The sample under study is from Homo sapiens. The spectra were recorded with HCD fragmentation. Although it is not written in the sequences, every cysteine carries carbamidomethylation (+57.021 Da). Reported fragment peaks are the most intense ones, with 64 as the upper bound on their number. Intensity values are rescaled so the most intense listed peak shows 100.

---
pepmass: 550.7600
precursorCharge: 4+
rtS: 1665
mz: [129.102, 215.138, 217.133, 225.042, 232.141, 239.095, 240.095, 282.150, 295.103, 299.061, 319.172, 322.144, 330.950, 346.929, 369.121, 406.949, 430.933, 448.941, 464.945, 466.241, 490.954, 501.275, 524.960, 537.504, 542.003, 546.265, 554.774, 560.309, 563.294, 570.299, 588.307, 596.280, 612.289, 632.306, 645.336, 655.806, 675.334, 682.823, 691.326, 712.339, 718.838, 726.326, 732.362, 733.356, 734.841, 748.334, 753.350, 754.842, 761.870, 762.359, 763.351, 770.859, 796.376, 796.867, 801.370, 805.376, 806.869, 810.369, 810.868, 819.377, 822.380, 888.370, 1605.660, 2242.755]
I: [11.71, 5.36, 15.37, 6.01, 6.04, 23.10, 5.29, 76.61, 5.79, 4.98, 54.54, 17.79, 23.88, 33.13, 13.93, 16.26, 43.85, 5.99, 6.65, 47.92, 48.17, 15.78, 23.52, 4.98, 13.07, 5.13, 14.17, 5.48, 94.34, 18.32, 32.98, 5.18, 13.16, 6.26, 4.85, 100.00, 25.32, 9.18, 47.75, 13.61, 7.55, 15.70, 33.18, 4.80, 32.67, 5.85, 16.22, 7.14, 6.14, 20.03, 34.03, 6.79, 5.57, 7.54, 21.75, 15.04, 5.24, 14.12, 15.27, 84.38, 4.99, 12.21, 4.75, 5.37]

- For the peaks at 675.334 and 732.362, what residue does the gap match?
  A difference of 57.028 is observed; it matches glycine (G), residue mass 57.021.

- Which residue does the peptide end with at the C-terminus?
  Arginine, i.e. R.

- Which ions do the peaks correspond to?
  232.141 is y2, 319.172 is y3, 466.241 is y4, 563.294 is y5, 282.150 is y5++, 554.774 is y10++, 612.289 is y11++, 655.806 is y12++, 691.326 is y13++, 734.841 is y14++, 763.351 is y15++, 806.869 is y16++, 501.275 is b5, 588.307 is b6, 675.334 is b7, 732.362 is b8, 718.838 is b15++, 762.359 is b16++, 819.377 is b17++, 726.326 is y14-NH3++, 754.842 is y15-NH3++, 570.299 is b6-H2O, 753.350 is b16-H2O++, 810.369 is b17-H2O++, 810.868 is b17-NH3++, 546.265 is precursor-H2O++++

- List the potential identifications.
  GRLSSSSGSASDRTSSNPFSGR
Assignment confidence: probable